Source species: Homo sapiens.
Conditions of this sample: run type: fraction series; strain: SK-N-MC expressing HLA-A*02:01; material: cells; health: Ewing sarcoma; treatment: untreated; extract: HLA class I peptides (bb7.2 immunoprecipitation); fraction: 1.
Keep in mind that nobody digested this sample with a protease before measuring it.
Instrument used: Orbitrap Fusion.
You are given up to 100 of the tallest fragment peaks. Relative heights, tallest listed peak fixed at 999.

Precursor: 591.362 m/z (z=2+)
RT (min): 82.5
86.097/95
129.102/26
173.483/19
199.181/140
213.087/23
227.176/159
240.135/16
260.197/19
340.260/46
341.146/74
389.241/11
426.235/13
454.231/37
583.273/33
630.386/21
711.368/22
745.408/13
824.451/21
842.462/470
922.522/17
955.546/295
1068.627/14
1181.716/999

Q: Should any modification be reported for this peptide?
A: No reportable modification.

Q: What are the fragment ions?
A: 86.097 Imm-L/I; 199.181 a2; 213.087 int. PD; 227.176 b2; 260.197 y2; 340.260 b3; 341.146 int. PDQ; 389.241 y3; 454.231 int. LPDQ; 583.273 int. PDQIE; 630.386 y5; 711.368 int. PDQIEK; 745.408 y6; 824.451 y7-H2O; 842.462 y7; 922.522 b8; 955.546 y8; 1068.627 y9; 1181.716 p

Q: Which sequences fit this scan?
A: LLLPDQIEKL 99%

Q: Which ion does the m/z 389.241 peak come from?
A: That's y3 at m/z 389.241, in other words the last 3 residues (EKL), charge 1+.

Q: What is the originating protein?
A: Oxidation resistance protein 1 (OXR1, Q8N573), residues 714 to 723.

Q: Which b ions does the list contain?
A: b2, b3 and b8.

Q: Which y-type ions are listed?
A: y2, y3, y5, y6, y7, y8 and y9.